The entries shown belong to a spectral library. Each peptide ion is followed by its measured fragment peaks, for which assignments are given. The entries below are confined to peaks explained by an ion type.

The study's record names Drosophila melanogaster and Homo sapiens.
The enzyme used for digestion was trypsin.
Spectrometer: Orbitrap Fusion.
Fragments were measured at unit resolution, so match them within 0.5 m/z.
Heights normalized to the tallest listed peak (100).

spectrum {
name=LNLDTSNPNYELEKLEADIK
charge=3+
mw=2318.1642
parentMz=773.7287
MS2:
129.1;31% y1-H2O+
136.0;30% imm. Y
147.0;29% y1+
200.1;30% a2+
211.1;23% b2-NH3+
228.1;100% b2+
260.1;47% y2+
341.1;17% b3+
446.2;20% y4+
670.4;13% y6-H2O+
676.1;12% y11++
688.4;17% y6+
781.5;100% y13++
816.4;12% y7+ or b14++
838.6;32% y14++
882.0;29% y15++
932.5;43% y16++
973.4;10% b17++
990.1;51% y17++
1046.6;39% y18++
1058.5;9% y9+
1103.5;16% y19++
}
ID confidence: near certain, 99%

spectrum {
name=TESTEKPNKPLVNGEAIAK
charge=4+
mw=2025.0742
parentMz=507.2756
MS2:
129.1;100% y1-H2O+
147.1;28% y1+
201.1;15% y2-NH3+
203.0;52% a2+
218.2;17% y2+
231.1;27% b2+
499.4;26% b9-H2O++ or b14+++
570.4;16% y11++ or y16+++
588.3;23% y6+
599.4;65% y17+++
659.3;13% b6-NH3+
675.9;26% y13++
702.4;22% y7+
740.2;17% y14++
801.4;13% y8+
887.3;23% b8+
1011.4;19% y10+
}
ID confidence: near certain, 99%

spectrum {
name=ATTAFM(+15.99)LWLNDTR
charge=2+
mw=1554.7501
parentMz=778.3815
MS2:
120.1;41% imm. F
145.1;13% a2+
155.0;16% b2-H2O+
159.1;21% imm. W
173.1;15% b2+
175.1;31% y1+
256.1;45% b3-H2O+
274.1;12% b3+
276.2;99% y2+
327.1;37% b4-H2O+
345.1;19% b4+
373.1;50% y3-H2O+
391.2;15% y3+
474.1;16% b5-H2O+
492.1;14% b5+
505.1;50% y4+
618.2;84% y5+
619.3;25% y5+ isotope
621.2;14% b6-H2O+
804.3;100% y6+
805.3;35% y6+ isotope
917.3;82% y7+
918.4;34% y7+ isotope
1064.4;49% y8+
1065.4;18% y8+ isotope
1147.4;37% b10-H2O+
1211.4;22% y9+
1212.4;19% y9+ isotope
}
ID confidence: near certain, 99%

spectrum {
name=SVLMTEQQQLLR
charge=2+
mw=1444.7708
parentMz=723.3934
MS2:
159.1;96% a2+
175.1;44% y1+
187.1;100% b2+
300.1;72% b3+
401.2;28% y3+
657.3;30% y5+
714.5;30% parent-H2O++
785.4;50% y6+
914.3;51% y7+
915.4;33% y7+ isotope
1015.5;79% y8+
1146.4;42% y9+
1147.5;38% y9+ isotope
}
ID confidence: near certain, 99%

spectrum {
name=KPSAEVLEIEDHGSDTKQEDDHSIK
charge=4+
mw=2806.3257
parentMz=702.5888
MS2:
129.1;100% y1-H2O+
147.0;34% y1+
226.1;33% b2+
484.2;47% y4+
612.2;35% b6+
675.3;31% b12++
714.0;27% y6+
730.2;40% y13++
804.3;64% b15++
854.3;40% b8+
861.6;29% y23+++
893.9;30% y24+++
971.3;52% y8+
1098.9;56% y19++
}
ID confidence: near certain, 99%